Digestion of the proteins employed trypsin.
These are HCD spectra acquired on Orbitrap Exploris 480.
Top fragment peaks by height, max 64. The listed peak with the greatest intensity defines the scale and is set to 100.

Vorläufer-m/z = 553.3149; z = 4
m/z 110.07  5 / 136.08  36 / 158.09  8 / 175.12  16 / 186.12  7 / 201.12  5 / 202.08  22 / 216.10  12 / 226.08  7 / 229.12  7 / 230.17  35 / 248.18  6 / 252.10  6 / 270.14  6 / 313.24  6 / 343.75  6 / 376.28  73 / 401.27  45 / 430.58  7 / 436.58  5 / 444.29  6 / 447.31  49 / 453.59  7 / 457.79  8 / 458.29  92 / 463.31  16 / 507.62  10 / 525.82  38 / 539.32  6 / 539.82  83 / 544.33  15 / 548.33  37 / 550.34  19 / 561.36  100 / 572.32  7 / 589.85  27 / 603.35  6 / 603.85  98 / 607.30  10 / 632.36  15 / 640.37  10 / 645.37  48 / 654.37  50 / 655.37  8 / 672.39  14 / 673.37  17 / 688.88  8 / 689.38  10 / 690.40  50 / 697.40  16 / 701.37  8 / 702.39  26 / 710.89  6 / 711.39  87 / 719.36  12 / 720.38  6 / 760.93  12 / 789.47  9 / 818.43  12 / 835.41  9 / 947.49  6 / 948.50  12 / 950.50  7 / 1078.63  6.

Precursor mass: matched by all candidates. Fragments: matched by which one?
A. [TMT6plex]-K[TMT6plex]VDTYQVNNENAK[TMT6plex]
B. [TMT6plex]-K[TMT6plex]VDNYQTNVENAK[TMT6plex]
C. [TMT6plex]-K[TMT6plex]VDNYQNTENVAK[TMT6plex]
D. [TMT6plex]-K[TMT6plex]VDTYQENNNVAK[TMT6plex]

Select B ([TMT6plex]-K[TMT6plex]VDNYQTNVENAK[TMT6plex]). Matches (b and y ions) = 7 for A, 14 for B, 10 for C and 4 for D.

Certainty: almost certain, 99%
Ions assigned: 136.08 = imm(Y), 201.12 = internal VE-CO, 216.10 = internal TN, 229.12 = internal VE, 230.17 = whole tag, 343.75 = b2++, 376.28 = y1, 401.27 = b3++, 447.31 = y2, 458.29 = b4++, 539.82 = b5++, 544.33 = y3-NH3, 561.36 = y3, 603.85 = b6++, 645.37 = b7-H2O++, 654.37 = b7++, 672.39 = y4-H2O, 673.37 = y4-NH3, 690.40 = y4, 702.39 = b8-H2O++, 711.39 = b8++, 760.93 = b9++, 789.47 = y5, 1078.63 = b5